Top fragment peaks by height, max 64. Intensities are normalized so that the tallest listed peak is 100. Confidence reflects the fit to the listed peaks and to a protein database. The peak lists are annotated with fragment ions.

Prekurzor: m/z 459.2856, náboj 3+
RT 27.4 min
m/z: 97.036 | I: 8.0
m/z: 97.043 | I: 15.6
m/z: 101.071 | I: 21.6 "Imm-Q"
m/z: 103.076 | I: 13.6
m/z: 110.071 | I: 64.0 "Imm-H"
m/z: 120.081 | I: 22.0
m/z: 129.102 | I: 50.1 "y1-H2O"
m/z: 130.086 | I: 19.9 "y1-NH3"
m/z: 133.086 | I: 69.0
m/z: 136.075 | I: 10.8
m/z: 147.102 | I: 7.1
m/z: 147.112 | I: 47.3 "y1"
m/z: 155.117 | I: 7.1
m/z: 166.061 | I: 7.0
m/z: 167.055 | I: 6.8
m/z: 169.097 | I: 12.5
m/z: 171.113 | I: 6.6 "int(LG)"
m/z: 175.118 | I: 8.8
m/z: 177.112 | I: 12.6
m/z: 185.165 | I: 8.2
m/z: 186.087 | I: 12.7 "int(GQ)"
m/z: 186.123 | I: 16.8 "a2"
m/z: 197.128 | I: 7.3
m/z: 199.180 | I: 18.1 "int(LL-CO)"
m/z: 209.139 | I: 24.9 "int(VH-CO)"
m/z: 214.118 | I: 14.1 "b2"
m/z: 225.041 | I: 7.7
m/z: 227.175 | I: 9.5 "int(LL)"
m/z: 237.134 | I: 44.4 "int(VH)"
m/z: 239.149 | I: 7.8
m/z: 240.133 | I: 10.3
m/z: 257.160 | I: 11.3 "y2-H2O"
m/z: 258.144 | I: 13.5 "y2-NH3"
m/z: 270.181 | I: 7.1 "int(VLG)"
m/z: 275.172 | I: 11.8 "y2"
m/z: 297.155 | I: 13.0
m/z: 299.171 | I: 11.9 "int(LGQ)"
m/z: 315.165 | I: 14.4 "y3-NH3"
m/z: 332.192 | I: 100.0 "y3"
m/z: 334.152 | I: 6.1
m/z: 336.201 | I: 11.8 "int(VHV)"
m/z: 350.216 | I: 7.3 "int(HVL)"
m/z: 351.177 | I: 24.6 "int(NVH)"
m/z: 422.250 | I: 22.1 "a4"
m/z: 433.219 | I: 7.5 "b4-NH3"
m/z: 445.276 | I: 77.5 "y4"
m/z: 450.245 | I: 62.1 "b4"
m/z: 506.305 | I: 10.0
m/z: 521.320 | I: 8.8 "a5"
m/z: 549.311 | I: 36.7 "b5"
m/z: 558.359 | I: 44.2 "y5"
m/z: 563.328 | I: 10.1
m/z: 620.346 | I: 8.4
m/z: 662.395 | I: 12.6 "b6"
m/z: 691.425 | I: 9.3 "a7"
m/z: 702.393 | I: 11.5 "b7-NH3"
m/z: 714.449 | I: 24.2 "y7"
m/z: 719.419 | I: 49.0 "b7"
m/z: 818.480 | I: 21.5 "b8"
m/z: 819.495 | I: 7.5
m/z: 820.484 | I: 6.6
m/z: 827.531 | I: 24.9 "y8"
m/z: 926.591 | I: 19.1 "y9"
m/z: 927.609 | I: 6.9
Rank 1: VNVHVLGVLLGQK - 98%
PTMs: none
Chemical formula: C63H110N18O16
Calculated monoisotopic mass: 1374.8347 Da
Precursor error: +0.2 ppm
Bonds covered: 10 of 12
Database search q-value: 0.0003
Precursor neutral mass: 1374.835 Da

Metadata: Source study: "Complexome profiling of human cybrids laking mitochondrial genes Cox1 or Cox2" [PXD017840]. In terms of species, the sample is from Homo sapiens. Sample details: run type: fraction series; strain: 143B osteosarcoma-derived cybrid; genotype: lacking mitochondrial MT-CO2 (Cox2); extract: blue-native gel slice, in-gel tryptic digest; fraction: 32. Protease: trypsin. Acquisition: HCD on Q Exactive.